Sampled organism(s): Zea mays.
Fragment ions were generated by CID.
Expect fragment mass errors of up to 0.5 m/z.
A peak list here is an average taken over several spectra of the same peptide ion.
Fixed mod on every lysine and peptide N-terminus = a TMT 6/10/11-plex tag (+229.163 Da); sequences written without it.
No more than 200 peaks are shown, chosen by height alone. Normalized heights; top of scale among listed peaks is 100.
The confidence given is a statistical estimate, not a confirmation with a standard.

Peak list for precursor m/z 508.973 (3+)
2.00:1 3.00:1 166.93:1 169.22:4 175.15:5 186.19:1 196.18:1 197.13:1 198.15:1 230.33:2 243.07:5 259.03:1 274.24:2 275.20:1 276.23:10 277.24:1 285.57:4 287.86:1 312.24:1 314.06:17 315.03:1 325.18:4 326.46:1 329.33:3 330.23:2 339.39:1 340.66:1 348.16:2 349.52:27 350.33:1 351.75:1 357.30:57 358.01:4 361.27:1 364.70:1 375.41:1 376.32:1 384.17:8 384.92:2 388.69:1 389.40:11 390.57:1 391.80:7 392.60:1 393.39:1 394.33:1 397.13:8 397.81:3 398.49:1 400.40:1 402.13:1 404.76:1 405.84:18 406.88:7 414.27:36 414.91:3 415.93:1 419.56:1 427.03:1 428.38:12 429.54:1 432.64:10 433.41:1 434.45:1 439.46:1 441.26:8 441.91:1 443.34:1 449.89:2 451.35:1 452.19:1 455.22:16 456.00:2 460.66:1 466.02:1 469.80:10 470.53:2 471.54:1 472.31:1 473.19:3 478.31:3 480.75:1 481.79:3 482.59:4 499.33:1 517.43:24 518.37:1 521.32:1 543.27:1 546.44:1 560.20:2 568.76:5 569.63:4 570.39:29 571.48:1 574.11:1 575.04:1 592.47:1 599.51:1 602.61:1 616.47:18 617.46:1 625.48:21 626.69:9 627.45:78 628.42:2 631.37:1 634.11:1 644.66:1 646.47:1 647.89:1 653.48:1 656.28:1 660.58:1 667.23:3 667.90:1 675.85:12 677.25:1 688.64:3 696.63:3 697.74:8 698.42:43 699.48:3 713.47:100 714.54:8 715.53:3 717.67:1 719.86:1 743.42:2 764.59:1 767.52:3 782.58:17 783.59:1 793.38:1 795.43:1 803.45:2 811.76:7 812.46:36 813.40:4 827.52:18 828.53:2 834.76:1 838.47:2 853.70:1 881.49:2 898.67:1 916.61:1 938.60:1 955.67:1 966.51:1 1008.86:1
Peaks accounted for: 175.15 [y1], 276.23 [y2], 389.40 [y3], 517.43 [y4], 616.47 [y5], 713.47 [y6], 357.30 [y6++], 827.52 [y7], 414.27 [y7++], 478.31 [y9++], 329.33 [b1], 428.38 [b2], 570.39 [b4], 627.45 [b5], 698.42 [b6], 812.46 [b7], 455.22 [b8++], 625.48 [b11++], 675.85 [b12++], 397.81 [b7-H2O++], 390.57 [y3 iso1], 429.54 [b2 iso1], 518.37 [y4 iso1], 571.48 [b4 iso1], 617.46 [y5 iso1], 628.42 [b5 iso1], 699.48 [b6 iso1], 714.54 [y6 iso1], 813.40 [b7 iso1], 828.53 [y7 iso1]
Peptide call: VVAAGANPVQITR (high)
PTMs: only the fixed ones; Elemental formula: C64[13C]4H118N19[15N]O19; Calculated monoisotopic mass: 1523.8987 Da; Matched intensity: 64%; Cleavages seen: 11 of 12; Residues the ladder does not order: none